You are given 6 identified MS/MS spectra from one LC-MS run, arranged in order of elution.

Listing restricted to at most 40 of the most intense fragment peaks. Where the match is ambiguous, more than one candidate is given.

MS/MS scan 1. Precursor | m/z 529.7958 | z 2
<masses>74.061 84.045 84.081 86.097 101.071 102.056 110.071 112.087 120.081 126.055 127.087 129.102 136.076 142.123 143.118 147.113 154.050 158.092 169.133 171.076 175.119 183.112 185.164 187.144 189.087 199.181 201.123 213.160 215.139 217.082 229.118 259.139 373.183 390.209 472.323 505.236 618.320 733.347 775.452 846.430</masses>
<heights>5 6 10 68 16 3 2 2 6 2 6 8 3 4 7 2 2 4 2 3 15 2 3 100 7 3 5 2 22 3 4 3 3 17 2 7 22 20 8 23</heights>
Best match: SEQEIALLR - probable
Modified residues: none | Theoretical neutral mass: 1057.5768 Da | Precursor error: +0.3 ppm | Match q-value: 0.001 | Precursor neutral mass: 1057.577 Da
Explained peaks:
86.097	immonium L/I
101.071	immonium Q
175.119	y1+
189.087	a2+
84.045	immonium E-H2O
158.092	y1-NH3+
102.056	immonium E
217.082	b2+
112.087	immonium R-NH3
472.323	y4+
Probably mixed in: TLLDIDNTR (2+, m/z 530.78): b2+ 215.139, y3+ 390.209, y4+ 505.236, y5+ 618.320, y6+ 733.347, y7+ 846.430

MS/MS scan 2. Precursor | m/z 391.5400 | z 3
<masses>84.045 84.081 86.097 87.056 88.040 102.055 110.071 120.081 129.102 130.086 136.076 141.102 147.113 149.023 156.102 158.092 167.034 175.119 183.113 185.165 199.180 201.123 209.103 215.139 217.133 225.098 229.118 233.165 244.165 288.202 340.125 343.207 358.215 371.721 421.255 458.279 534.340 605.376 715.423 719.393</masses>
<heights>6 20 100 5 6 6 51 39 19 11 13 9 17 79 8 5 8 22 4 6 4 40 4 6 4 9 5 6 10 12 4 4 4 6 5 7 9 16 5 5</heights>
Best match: DIDSHALFVR - confident
Modified residues: none | Theoretical neutral mass: 1171.5986 Da | Precursor error: -0.3 ppm | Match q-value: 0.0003 | Precursor neutral mass: 1171.598 Da
Explained peaks:
86.097	immonium L/I
110.071	immonium H
201.123	a2+
120.081	immonium F
175.119	y1+
605.376	y5+
225.098	int(SH)
534.340	y4+
88.040	a1+
371.721	y6++
229.118	b2+
158.092	y1-NH3+
421.255	y3+
340.125	int(DSH)
209.103	int(HA)

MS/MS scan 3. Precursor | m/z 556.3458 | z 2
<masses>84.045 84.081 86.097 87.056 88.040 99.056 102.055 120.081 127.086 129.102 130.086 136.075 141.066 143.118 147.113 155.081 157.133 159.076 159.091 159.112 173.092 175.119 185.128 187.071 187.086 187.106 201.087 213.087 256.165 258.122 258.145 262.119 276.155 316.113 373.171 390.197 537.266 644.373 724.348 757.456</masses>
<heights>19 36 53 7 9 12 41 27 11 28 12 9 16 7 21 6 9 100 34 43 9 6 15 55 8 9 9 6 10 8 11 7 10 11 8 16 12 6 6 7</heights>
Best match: ALAVIATSPLR - probable
Modified residues: none | Theoretical neutral mass: 1110.6761 Da | Precursor error: +0.9 ppm | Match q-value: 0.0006 | Precursor neutral mass: 1110.677 Da
Explained peaks:
86.097	immonium L/I
185.128	b2+
256.165	b3+
157.133	a2+
757.456	y7+
175.119	y1+
644.373	y6+

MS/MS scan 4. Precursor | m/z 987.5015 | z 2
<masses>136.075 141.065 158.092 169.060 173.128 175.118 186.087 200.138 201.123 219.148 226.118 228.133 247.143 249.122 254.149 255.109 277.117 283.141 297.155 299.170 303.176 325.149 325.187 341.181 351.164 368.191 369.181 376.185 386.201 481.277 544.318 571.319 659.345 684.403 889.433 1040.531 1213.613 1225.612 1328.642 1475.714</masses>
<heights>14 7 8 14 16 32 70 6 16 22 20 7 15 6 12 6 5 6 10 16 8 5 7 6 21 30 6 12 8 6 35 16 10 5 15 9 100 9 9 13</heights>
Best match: ANLSIFDPQVTEDQIQR - confident
Modified residues: none | Theoretical neutral mass: 1972.9854 Da | Precursor error: +1.5 ppm | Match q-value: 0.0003 | Precursor neutral mass: 1972.988 Da
Explained peaks:
1213.613	y10+
186.087	b2+
544.318	y4+
175.118	y1+
368.191	b4-H2O+
226.118	int(PQ)
299.170	b3+
173.128	int(LS-CO)
201.123	int(LS)
889.433	y7+
169.060	b2-NH3+
1475.714	y12+
376.185	int(IFD)
659.345	y5+
1328.642	y11+
386.201	b4+
303.176	y2+
158.092	a2+
228.133	int(NL)
325.187	int(PQV)
200.138	int(NL-CO)
481.277	b5-H2O+

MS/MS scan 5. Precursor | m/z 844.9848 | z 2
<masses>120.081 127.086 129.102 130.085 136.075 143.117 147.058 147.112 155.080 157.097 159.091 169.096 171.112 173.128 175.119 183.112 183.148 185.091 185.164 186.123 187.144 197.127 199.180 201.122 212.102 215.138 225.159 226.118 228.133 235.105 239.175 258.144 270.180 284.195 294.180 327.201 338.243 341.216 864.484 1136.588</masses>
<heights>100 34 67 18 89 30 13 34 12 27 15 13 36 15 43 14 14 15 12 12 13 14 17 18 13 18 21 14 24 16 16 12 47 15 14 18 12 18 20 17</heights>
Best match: VGLIGLGQSPSTTALFK - probable
Modified residues: none | Theoretical neutral mass: 1687.9509 Da | Precursor error: +2.5 ppm | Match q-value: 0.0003 | Precursor neutral mass: 1687.955 Da
Explained peaks:
120.081	immonium F
129.102	a2+
270.180	b3+
147.112	y1+
157.097	b2+
228.133	int(GLG)
864.484	y8+
341.216	int(GLIG)
130.085	y1-NH3+
1136.588	y11+
284.195	int(GLI)
294.180	y2+

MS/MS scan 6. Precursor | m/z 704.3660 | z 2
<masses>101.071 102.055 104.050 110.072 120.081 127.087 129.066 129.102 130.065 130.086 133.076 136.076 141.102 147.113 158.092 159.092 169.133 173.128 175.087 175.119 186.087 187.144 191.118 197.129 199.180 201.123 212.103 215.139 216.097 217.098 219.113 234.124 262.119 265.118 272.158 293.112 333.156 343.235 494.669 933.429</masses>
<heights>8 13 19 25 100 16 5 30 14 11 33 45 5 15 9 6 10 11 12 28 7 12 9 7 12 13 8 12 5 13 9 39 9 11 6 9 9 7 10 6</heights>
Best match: FANALLDAVQSMK - probable
Modified residues: none | Theoretical neutral mass: 1406.7228 Da | Precursor error: -3.8 ppm | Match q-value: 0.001 | Precursor neutral mass: 1406.717 Da
Explained peaks:
120.081	immonium F
129.102	y1-H2O+
147.113	y1+
130.086	y1-NH3+
333.156	b3+
191.118	a2+
219.113	b2+
101.071	immonium Q

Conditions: Proteins were cut into peptides with trypsin. Fragmentation: HCD.